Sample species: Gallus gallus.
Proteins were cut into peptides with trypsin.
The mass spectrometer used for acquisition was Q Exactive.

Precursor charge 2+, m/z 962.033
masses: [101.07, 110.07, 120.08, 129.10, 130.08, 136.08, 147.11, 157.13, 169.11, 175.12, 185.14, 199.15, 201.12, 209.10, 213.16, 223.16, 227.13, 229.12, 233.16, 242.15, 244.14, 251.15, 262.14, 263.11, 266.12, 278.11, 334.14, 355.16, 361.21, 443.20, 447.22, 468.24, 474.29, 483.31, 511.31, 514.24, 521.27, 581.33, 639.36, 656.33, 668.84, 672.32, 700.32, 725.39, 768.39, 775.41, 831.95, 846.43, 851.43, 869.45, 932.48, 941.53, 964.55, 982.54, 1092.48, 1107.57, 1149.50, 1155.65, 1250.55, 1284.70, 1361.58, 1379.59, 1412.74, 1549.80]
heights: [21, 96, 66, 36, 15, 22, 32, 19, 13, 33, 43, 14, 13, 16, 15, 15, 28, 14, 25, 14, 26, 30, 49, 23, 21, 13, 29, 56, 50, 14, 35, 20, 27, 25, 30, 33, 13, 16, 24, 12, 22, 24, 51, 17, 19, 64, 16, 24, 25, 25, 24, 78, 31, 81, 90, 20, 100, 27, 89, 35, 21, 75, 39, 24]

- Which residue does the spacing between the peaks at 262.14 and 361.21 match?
  The interval measures 99.07 and matches valine (V), residue mass 99.07.

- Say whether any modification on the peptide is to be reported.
  No reportable modification.

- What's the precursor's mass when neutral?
  1922.051 Da, from (m/z − 1.00728) × 2.

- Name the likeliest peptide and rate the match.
  FLLHQETLPEQLLVDK, probability 99%

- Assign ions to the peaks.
  147.11 → y1
262.14 → y2
361.21 → y3
474.29 → y4
941.53 → y8
1155.65 → y10
1284.70 → y11
1412.74 → y12
1549.80 → y13
775.41 → y13^2
831.95 → y14^2
511.31 → b4
639.36 → b5
768.39 → b6
869.45 → b7
982.54 → b8
668.84 → b11^2
725.39 → b12^2
129.10 → y1-H2O
851.43 → b7-H2O
233.16 → a2
483.31 → a4
213.16 → int(LV)
223.16 → int(LH-CO)
242.15 → int(QL)
251.15 → int(LH)
266.12 → int(HQ)
355.16 → int(PEQ)
468.24 → int(LPEQ)
581.33 → int(PEQLL)
101.07 → Q immonium
110.07 → H immonium
120.08 → F immonium
Likely also present: LAFDVETGPC(mmts)PVETSGTR, 2+, precursor 962.94. Ions: y1 175.12, b4 447.22, y5 521.27, y8 846.43, y10 1092.48, y11 1149.50, y12 1250.55, y13 1379.59